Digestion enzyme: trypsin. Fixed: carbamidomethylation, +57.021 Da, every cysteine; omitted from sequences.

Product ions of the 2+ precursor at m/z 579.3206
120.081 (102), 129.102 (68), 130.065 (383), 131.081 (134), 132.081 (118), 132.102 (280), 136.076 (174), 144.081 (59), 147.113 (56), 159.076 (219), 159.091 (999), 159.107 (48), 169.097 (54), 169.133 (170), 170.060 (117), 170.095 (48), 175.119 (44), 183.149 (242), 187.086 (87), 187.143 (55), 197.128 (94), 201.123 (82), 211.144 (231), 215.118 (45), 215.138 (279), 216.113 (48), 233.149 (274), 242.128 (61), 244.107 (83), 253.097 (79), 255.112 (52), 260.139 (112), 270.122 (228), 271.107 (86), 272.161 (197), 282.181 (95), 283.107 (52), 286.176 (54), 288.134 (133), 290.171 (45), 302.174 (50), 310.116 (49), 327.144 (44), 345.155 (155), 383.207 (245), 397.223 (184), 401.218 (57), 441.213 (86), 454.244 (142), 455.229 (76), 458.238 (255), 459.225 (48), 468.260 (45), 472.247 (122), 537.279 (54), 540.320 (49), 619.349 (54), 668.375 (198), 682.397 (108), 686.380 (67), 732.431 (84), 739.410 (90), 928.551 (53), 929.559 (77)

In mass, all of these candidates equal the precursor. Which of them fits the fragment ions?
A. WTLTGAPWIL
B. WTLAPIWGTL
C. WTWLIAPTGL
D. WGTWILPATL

It is B, WTLAPIWGTL. The b and y ions that match come to 3 for A, 7 for B, 3 for C and 4 for D.

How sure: 99%
Interpreted peaks:
int(GT-CO)	131.081
y1	132.102
int(GT)	159.076
Imm-W	159.091
int(AP)	169.097
int(PI-CO)	183.149
int(PI)	211.144
y2-H2O	215.138
int(WG-CO)	216.113
y2	233.149
int(WG)	244.107
a2	260.139
b2-H2O	270.122
y3-H2O	272.161
int(LAP)	282.181
int(TLA)	286.176
b2	288.134
y3	290.171
int(WGT-H2O)	327.144
int(WGT)	345.155
b3-H2O	383.207
int(PIW)	397.223
b3	401.218
b4-H2O	454.244
y4-H2O	458.238
int(APIW)	468.260
y6-H2O	668.375
b6	682.397
y6	686.380
y7-H2O	739.410